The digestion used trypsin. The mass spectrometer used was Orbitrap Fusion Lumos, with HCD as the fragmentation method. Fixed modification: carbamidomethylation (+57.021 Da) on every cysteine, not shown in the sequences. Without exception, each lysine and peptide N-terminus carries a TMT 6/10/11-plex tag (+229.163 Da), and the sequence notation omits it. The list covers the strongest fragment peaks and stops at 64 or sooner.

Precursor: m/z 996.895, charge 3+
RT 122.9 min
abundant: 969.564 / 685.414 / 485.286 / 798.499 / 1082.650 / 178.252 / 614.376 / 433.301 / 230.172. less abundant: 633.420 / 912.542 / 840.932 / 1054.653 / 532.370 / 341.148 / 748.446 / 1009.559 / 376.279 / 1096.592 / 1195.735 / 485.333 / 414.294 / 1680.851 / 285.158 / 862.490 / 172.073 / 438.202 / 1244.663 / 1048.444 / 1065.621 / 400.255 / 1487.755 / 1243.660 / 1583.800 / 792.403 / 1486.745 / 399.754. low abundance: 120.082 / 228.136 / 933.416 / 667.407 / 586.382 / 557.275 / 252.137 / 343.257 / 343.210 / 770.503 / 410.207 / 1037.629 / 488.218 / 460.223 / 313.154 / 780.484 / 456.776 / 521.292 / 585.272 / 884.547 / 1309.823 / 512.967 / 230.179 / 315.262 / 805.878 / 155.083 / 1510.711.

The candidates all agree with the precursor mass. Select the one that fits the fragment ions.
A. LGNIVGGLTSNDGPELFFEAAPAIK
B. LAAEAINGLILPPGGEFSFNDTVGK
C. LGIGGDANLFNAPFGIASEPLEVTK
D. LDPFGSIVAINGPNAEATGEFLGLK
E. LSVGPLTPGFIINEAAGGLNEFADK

B: LAAEAINGLILPPGGEFSFNDTVGK. Series b and y, matched ions: 3 for A, 24 for B, 2 for C, 2 for D and 3 for E.

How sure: 0.99
What each peak is: 969.56 is b8, 685.41 is b5, 798.50 is b6, 1082.65 is b9, 614.38 is b4, 433.30 is y2, 230.17 is cleaved tag, 633.42 is y4, 912.54 is b7, 840.93 is y14++, 1054.65 is a9, 532.37 is y3, 341.15 is PGGE internal, 748.45 is y5, 1009.56 is y7, 376.28 is y1, 1096.59 is y8, 1195.74 is b10, 485.33 is b3, 414.29 is b2, 1680.85 is y14, 285.16 is ING internal, 862.49 is y6, 172.07 is NG internal, 438.20 is PPGGE internal, 1244.66 is y9 13C, 1065.62 is b9-NH3, 1487.76 is y12 13C, 1243.66 is y9, 1583.80 is y13, 792.40 is y13++, 1486.75 is y12, 120.08 is imm. F, 228.14 is IN internal, 667.41 is b5-H2O, 586.38 is a4, 252.14 is PPG internal, 343.26 is b1, 770.50 is a6, 488.22 is PGGEF internal, 780.48 is b6-H2O, 585.27 is PPGGEF internal, 884.55 is a7, 315.26 is a1, 155.08 is PG internal